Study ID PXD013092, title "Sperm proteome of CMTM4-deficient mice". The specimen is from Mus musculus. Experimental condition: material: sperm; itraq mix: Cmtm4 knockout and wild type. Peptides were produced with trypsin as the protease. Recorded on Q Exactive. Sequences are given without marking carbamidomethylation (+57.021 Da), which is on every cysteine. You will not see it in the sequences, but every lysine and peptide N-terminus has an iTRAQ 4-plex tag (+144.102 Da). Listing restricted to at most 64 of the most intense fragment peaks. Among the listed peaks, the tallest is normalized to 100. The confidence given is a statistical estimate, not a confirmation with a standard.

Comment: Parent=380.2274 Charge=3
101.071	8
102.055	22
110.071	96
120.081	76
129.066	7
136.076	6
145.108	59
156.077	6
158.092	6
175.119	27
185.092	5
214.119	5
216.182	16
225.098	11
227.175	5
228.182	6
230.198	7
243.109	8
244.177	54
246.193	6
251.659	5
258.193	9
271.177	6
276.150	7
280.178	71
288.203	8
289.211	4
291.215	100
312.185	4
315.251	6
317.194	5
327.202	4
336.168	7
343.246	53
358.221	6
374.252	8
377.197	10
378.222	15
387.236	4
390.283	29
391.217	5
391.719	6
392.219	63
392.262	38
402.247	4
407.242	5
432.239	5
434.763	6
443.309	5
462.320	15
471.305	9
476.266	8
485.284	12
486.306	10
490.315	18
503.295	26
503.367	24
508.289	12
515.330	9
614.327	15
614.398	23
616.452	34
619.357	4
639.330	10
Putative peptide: VVFEQTK, probability 0.99
Mods: only the fixed ones; Calculated mass: 1137.6637 Da; Precursor mass error: -3.0 ppm; Matched intensity: 43%
Interpreted peaks:
101.071 Imm-Q
102.055 Imm-E
120.081 Imm-F
145.108 cleaved tag
216.182 a(1)
244.177 b(1)
251.659 y(3)-H2O++
291.215 y(1)
315.251 a(2)
343.246 b(2)
374.252 y(2)-H2O
392.262 y(2)
462.320 a(3)
490.315 b(3)
503.295 y(3)-NH3
619.357 b(4)